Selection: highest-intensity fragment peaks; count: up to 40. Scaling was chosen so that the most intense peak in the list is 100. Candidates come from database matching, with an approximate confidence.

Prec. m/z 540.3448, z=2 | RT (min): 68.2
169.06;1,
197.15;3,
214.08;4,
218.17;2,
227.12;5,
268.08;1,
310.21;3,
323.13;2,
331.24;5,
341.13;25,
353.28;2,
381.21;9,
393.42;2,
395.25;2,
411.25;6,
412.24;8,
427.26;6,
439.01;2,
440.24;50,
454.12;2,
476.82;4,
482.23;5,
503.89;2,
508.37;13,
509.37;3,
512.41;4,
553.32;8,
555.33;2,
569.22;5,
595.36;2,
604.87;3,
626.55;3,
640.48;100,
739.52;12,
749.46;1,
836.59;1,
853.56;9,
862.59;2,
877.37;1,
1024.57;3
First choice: [Formyl]-VVNVIPVIAK - 90%
Elemental formula: C51H90N12O13 | Theoretical neutral mass: 1078.6750 Da | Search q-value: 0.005 | Measured neutral mass: 1078.675 Da | Order not shown by the fragments: P6-V7, A9-K10
What each peak is: 640.48 (y6) | 440.24 (b4) | 341.13 (b3) | 739.52 (y7) | 853.56 (y8) | 553.32 (b5) | 427.26 (y8²⁺) | 331.24 (y3) | 227.12 (b2) | 476.82 (y9²⁺) | 862.59 (b8) | 218.17 (y2) | 323.13 (b3-H2O) | 749.46 (b7)

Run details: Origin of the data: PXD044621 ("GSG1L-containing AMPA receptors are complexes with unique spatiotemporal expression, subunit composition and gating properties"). Sample origin: Rattus norvegicus. Recorded for this sample: material: brain membranes; extract: affinity purified protein complexes, in-gel tryptic digest. Digestion was done with trypsin. Note that the instrument was LTQ Orbitrap Elite. Low-resolution MS/MS; allow 0.5 m/z on fragment masses.